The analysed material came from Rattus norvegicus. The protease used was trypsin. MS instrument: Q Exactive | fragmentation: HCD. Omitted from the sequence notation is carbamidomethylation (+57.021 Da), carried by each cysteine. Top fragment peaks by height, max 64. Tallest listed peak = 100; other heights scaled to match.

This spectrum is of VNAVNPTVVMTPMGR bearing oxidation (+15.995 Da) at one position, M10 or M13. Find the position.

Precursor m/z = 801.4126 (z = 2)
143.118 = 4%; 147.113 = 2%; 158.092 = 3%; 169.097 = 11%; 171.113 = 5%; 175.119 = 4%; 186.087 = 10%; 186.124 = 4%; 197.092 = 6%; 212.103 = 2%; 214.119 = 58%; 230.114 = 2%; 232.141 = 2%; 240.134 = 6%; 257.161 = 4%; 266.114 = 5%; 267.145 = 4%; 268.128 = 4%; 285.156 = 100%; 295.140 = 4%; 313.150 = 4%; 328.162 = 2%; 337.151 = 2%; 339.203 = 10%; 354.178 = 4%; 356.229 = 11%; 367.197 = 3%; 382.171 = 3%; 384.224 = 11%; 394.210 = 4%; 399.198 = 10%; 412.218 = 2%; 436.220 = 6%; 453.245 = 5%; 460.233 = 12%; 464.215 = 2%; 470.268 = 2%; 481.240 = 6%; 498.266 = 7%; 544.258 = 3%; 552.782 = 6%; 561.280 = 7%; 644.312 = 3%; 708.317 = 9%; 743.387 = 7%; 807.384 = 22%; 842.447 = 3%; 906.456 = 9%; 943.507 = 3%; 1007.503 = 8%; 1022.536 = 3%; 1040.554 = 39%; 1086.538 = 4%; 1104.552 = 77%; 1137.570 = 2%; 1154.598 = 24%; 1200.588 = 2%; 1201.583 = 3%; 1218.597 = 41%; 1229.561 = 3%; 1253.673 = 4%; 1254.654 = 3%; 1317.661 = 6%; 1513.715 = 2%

The signal assigned to y4 at 460.233 and y5 at 561.280 is compatible with M10 and not with M13. The position is M10, as in VNAVNPTVVM[+15.9949]TPMGR.

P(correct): 99%
Annotated peaks:
- int AV-CO, 143.118
- y1-NH3, 158.092
- int AV, 171.113
- y1, 175.119
- int NA, 186.087
- a2, 186.124
- b2-NH3, 197.092
- int NP, 212.103
- b2, 214.119
- y2, 232.141
- a3, 257.161
- b3-H2O, 267.145
- b3-NH3, 268.128
- b3, 285.156
- int NPT-H2O, 295.140
- int NPT, 313.150
- a4, 356.229
- b4-NH3, 367.197
- b4, 384.224
- int NAVN, 399.198
- int VNPT, 412.218
- y4, 460.233
- b5-NH3, 481.240
- b5, 498.266
- y5-NH3, 544.258
- y10++, 552.782
- y5, 561.280
- y6, 708.317
- y7-CH4SO, 743.387
- y7, 807.384
- y8, 906.456
- y9-CH4SO, 943.507
- y9, 1007.503
- y10-CH4SO, 1040.554
- y10-H2O, 1086.538
- y10, 1104.552
- y11-CH4SO, 1154.598
- y11-H2O, 1200.588
- y11-H2O M+1, 1201.583
- y11, 1218.597
- y12-CH4SO, 1253.673
- y12, 1317.661